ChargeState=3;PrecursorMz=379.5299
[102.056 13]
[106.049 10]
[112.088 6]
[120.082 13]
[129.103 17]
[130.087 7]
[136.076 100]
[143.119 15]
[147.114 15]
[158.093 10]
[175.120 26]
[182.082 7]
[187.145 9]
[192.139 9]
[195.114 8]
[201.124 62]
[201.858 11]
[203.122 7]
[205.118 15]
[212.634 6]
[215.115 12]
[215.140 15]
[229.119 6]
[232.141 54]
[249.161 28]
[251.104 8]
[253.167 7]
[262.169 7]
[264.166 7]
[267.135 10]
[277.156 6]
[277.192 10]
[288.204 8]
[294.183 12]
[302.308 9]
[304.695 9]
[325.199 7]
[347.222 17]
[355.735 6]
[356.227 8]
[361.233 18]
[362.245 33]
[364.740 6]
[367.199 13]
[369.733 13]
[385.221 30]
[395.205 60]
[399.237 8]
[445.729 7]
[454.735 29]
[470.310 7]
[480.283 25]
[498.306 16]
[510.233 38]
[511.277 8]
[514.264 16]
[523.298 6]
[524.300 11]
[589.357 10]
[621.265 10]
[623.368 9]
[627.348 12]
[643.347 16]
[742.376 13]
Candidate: DLRLEDYGR
Probability: 99%
Elemental formula: C48H77N15O17 | Theoretical neutral mass: 1135.5622 Da | Share of listed intensity explained: 53% | Bond coverage: 8 of 8 | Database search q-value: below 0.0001 | Source protein: Hyaluronan and proteoglycan link protein 3 (HAPLN3, A5PK97) | Protein's organism: Bos taurus | Residues the ladder does not order: none
Fragment matches: 175.120 (y_1 +R), 232.141 (y_2 +G), 395.205 (y_3 +Y), 510.233 (y_4 +D), 454.735 (y_7^2 +RLE), 511.277 (y_8^2 +L), 229.119 (b_2 +DL), 385.221 (b_3 +R), 498.306 (b_4 +L), 627.348 (b_5 +E), 742.376 (b_6 +D), 158.093 (y_1-NH3), 215.115 (y_2-NH3), 621.265 (y_5-H2O), 445.729 (y_7-H2O^2), 201.124 (a_2), 470.310 (a_4), 399.237 (RLE internal), 514.264 (RLED internal), 102.056 (imm E), 112.088 (imm R-NH3), 136.076 (imm Y)

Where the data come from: The sample was obtained from Bos taurus. The study tests whether a physiologically relevant residual level of MEHP (20 nM) during in vitro maturation of bovine oocytes alters the oocytes and the blastocysts derived from them. The oocytes were matured with or without MEHP for 22 h, and a feasibility proteomic comparison was made on pools of 200 mature oocytes per group (control and MEHP). Experimental condition: material: in vitro matured oocytes (pool of 200). Protein digestion was performed with trypsin. Data acquired on Q Exactive.